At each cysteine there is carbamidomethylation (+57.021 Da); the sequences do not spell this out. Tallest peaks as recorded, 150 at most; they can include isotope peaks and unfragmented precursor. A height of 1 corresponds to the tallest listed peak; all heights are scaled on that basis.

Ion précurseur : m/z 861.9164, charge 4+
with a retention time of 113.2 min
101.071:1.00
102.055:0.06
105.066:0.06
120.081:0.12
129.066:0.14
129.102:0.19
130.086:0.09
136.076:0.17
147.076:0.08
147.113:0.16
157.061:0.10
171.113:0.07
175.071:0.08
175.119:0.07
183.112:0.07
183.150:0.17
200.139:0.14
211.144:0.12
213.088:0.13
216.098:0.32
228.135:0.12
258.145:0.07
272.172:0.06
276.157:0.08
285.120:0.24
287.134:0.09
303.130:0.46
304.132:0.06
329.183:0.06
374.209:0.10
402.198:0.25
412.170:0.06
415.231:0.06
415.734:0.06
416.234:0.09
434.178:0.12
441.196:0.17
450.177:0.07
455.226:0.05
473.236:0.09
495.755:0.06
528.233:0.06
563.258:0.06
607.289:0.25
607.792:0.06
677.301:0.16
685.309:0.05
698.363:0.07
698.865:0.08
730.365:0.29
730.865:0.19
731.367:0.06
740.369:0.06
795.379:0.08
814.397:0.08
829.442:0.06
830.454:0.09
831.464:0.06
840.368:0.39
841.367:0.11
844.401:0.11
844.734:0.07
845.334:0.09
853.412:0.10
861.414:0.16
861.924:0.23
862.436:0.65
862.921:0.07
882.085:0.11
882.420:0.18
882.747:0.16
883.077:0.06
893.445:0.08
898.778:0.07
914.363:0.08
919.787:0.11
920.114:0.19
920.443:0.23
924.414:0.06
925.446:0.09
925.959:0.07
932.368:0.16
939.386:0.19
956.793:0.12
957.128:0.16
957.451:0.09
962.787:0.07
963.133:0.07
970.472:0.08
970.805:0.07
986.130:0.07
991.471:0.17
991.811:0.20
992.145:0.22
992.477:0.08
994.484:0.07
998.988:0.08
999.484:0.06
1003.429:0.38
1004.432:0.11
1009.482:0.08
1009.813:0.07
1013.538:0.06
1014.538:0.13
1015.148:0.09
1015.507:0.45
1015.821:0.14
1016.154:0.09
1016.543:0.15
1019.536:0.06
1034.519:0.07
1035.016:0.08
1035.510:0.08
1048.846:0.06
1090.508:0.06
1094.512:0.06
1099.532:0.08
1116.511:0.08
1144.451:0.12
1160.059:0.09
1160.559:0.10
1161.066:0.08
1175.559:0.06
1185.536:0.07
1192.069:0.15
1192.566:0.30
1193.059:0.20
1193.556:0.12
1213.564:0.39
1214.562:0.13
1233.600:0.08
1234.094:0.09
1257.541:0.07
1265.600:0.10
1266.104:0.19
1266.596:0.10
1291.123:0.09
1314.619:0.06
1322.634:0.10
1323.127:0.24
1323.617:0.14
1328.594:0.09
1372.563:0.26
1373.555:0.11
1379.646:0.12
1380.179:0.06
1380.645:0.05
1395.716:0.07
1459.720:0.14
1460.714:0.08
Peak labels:
| m/z | ion |
|---|---|
| 101.071 | imm. Q |
| 102.055 | imm. E |
| 120.081 | imm. F |
| 129.102 | y1-H2O |
| 130.086 | y1-NH3 |
| 147.076 | a2 |
| 147.113 | y1 |
| 157.061 | b2-H2O |
| 175.071 | b2 |
| 258.145 | y2-H2O |
| 276.157 | y2 |
| 285.120 | b3-H2O |
| 287.134 | internal ASQ |
| 303.130 | b3 |
| 304.132 | b3 isotope |
| 329.183 | internal SQL |
| 402.198 | b4 |
| 455.226 | b5-H2O |
| 473.236 | b5 |
| 495.755 | y8++ |
| 698.363 | y13-CH4SO++ |
| 698.865 | y13-CH4SO++ isotope |
| 730.365 | y13++ |
| 730.865 | y13++ isotope |
| 731.367 | y13++ 2nd isotope |
| 853.412 | b16-H2O++ |
| 882.085 | y23+++ |
| 882.420 | y23+++ isotope |
| 882.747 | y23+++ 2nd isotope |
| 883.077 | y23+++ 3rd isotope |
| 919.787 | y24+++ |
| 920.114 | y24+++ isotope |
| 920.443 | y24+++ 2nd isotope |
| 925.446 | y16++ |
| 991.471 | y26+++ |
| 991.811 | y26+++ isotope |
| 992.145 | y26+++ 2nd isotope |
| 992.477 | y26+++ 3rd isotope |
| 998.988 | y17++ |
| 999.484 | y17++ isotope |
| 1015.148 | y27+++ |
| 1034.519 | y18++ |
| 1035.016 | y18++ isotope |
| 1035.510 | y18++ 2nd isotope |
| 1090.508 | y19-NH3++ |
| 1192.069 | y21++ |
| 1192.566 | y10 |
| 1233.600 | y22-CH4SO++ |
| 1234.094 | y22-CH4SO++ isotope |
| 1265.600 | y22++ |
| 1266.104 | y22++ isotope |
| 1266.596 | y22++ 2nd isotope |
| 1322.634 | y23++ |
| 1323.127 | y23++ isotope |
| 1323.617 | y23++ 2nd isotope |
| 1395.716 | y13-CH4SO |
| 1459.720 | y13 |
| 1460.714 | y13 isotope |
Top hit: SSQVASQLNFGEEAFKFDGPISDRPM[+15.9949]SNLEK, probability 99%
Calculated monoisotopic mass: 3443.6303 Da
Error: +1.8 ppm
Intensity explained: 43%
Bond coverage: 16 of 30
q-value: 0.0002
From protein: Unconventional myosin-VIIb (Myo7b, Q99MZ6)
Taxon: Mus musculus
Precursor neutral mass: 3443.636 Da
Order not fixed by the main ion series: S6-Q7, G11-E13, K16-D18, G19-I21, S22-D23, R24-L29

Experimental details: In terms of species, the sample is from Mus musculus. Sample conditions: genotype: wild type; material: kidney; extract: integral membrane fraction (carbonate-extracted); time: adult. Proteolytic enzyme: trypsin.